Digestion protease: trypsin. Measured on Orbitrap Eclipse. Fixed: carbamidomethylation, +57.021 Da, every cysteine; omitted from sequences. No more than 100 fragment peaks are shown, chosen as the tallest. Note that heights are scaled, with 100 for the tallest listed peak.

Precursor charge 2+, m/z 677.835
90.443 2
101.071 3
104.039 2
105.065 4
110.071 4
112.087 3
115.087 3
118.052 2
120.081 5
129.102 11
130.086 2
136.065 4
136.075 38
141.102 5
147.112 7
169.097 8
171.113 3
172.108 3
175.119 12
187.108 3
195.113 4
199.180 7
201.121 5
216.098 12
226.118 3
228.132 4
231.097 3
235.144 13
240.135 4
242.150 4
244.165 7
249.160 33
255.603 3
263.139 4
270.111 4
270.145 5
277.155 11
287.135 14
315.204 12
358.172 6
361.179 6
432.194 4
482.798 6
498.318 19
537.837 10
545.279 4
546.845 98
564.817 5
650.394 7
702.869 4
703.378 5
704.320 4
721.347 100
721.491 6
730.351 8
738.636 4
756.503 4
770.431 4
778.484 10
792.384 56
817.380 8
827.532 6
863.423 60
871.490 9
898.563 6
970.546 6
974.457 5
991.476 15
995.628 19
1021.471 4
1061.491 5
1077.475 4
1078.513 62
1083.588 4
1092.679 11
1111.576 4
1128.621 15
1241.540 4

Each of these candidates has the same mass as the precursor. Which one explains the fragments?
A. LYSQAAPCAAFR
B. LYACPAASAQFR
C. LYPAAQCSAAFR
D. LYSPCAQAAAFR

A fits best. Ion types: b and y; matched: 8 for A, 3 for B, 3 for C and 4 for D.

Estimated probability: 0.99
Labelled peaks: {"101.07": "Imm-Q", "112.09": "Imm-R-NH3", "120.08": "Imm-F", "136.08": "Imm-Y", "141.10": "int. AP-CO", "169.10": "int. AP", "175.12": "y1", "216.10": "int. SQ", "240.14": "int. AAP", "249.16": "a2", "277.16": "b2", "287.14": "int. SQA", "358.17": "int. SQAA", "361.18": "y6²⁺", "545.28": "b5-H2O", "704.32": "y6-NH3", "721.35": "y6", "792.38": "y7", "863.42": "y8", "974.46": "y9-NH3", "991.48": "y9", "1061.49": "y10-NH3", "1078.51": "y10"}
Looks chimeric with: VYPPAASLIKPAK (2+), giving y1 147.11, b2 263.14, y3 315.20, y7 756.50, y8 827.53, y10 995.63, y11 1092.68